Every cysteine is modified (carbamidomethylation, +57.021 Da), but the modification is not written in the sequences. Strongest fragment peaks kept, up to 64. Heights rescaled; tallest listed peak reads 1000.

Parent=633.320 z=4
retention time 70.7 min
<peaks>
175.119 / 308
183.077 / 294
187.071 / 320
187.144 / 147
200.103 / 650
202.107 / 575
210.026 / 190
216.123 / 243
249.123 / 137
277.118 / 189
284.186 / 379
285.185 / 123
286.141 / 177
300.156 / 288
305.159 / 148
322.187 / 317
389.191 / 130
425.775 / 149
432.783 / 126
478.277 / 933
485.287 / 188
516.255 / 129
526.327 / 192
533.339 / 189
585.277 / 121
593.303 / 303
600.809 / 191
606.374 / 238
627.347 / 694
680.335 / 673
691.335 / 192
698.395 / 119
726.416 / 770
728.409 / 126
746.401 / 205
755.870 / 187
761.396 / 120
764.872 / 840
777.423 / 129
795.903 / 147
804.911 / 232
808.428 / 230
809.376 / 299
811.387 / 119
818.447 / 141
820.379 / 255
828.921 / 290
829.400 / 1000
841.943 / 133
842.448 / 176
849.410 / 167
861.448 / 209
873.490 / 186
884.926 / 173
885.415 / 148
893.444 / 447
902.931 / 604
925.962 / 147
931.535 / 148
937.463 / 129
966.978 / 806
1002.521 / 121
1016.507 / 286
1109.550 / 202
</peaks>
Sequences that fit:
1) KAQLGEVFEFDRTSLESDGVFR | 0.99
Formula: C112H172N30O37; Matched intensity: 57%; Bond coverage: 13 of 21; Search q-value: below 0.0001; Source protein: Photosystem II CP47 reaction center protein (psbB, D1J718); Position in protein: 424-445; Species: Ectocarpus siliculosus; Residues whose order the peaks leave open: K1-E6, D11-T13, G19-V20
Explained peaks:
y1 175.119
y2 322.187
y4 478.277
y5 593.303
y6 680.335
y7 809.376
y12++ 691.335
y13++ 764.872
y14++ 829.400
y15++ 902.931
b6 627.347
b7 726.416
b8 873.490
b9 1002.521
b13++ 761.396
b14++ 804.911
b15++ 861.448
b16++ 925.962
y2-NH3 305.159
y13-H2O++ 755.870
y14-H2O++ 820.379
b14-H2O++ 795.903
internal-GE 187.071
internal-AQ 200.103
internal-FE-CO 249.123
internal-FE 277.118
internal-GEV 286.141
internal-LGE 300.156

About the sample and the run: The sample under study is from Ectocarpus siliculosus. Sample details: strain: Ec32; material: histones from isolated nuclei; extract: acid-extracted histones, SDS-PAGE gel band, protease digest. For digestion, trypsin was used. Acquired on Q Exactive HF-X with HCD.